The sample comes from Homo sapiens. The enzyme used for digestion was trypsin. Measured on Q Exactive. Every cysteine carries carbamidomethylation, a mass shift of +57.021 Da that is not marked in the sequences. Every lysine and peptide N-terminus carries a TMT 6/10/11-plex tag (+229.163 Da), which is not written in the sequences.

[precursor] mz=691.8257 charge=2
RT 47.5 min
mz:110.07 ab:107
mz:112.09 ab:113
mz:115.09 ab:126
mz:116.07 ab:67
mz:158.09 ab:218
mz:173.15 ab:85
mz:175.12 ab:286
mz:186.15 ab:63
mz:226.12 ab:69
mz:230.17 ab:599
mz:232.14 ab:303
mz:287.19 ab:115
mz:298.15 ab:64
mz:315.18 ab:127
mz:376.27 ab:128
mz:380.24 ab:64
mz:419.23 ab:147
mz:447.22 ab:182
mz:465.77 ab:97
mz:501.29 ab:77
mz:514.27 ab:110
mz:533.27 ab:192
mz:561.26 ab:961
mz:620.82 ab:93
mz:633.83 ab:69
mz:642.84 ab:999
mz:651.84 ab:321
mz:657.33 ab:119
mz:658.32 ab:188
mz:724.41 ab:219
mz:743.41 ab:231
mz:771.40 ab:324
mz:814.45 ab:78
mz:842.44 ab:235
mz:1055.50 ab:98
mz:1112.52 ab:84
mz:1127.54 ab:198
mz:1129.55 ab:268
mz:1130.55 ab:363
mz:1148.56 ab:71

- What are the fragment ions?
  175.12 y1
232.14 y2
287.19 b1
447.22 b2
561.26 b3
658.32 b4
771.40 b5
842.44 b6
158.09 y1-NH3
315.18 y3-H3PO4
514.27 y5-H3PO4
724.41 y7-H3PO4
419.23 a2
533.27 a3
743.41 a5
642.84 precursor-H3PO4++
112.09 imm R-NH3
230.17 intact tag

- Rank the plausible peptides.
  1. GCNPLAQT(+79.97)GR [99%]

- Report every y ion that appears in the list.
  y1 and y2.

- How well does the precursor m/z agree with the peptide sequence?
  Theoretical m/z = 691.8261, thus error = -0.6 ppm.